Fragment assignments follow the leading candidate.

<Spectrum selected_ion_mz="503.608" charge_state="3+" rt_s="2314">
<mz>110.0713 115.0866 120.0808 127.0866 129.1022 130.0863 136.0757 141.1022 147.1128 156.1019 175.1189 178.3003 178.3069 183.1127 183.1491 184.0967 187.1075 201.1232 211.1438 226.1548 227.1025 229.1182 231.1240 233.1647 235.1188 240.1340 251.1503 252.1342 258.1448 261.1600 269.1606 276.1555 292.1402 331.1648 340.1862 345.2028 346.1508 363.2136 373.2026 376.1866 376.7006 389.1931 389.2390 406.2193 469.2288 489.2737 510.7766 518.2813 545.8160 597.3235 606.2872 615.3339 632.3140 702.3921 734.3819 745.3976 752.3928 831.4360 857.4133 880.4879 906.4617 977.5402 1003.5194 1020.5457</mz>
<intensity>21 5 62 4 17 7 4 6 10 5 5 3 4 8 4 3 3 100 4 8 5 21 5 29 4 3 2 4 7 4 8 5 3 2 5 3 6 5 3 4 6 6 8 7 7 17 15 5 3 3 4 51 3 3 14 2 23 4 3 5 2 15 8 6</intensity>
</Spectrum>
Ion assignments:
| m/z | ion |
|---|---|
| 147.1128 | y1 |
| 276.1555 | y2 |
| 389.2390 | y3 |
| 518.2813 | y4 |
| 615.3339 | y5 |
| 752.3928 | y6 |
| 376.7006 | y6^2 |
| 1020.5457 | y8 |
| 510.7766 | y8^2 |
| 229.1182 | b2 |
| 376.1866 | b3 |
| 489.2737 | b4 |
| 129.1022 | y1-H2O |
| 130.0863 | y1-NH3 |
| 258.1448 | y2-H2O |
| 597.3235 | y5-H2O |
| 734.3819 | y6-H2O |
| 906.4617 | y7-NH3 |
| 1003.5194 | y8-NH3 |
| 201.1232 | a2 |
| 183.1491 | internal LP-CO |
| 211.1438 | internal LP |
| 227.1025 | internal PE |
| 233.1647 | internal LF-CO |
| 235.1188 | internal HP |
| 261.1600 | internal LF |
| 269.1606 | internal PK[+43.0058] |
| 340.1862 | internal PEL |
| 406.2193 | internal PK[+43.0058]H |
| 469.2288 | internal PELE |
| 632.3140 | internal PK[+43.0058]HPE |
| 745.3976 | internal PK[+43.0058]HPEL |
| 110.0713 | imm H |
| 120.0808 | imm F |
Likeliest peptide: DLFLPK[+43.0058]HPELEK
Match confidence: fair, 80%
Not ruled out: other [speculative, 20%]
Precursor neutral mass: 1507.802 Da

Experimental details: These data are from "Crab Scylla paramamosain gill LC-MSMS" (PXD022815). Sampled organism(s): Scylla paramamosain. Digestion enzyme: trypsin. How were the spectra acquired? On Orbitrap Fusion Lumos, using HCD.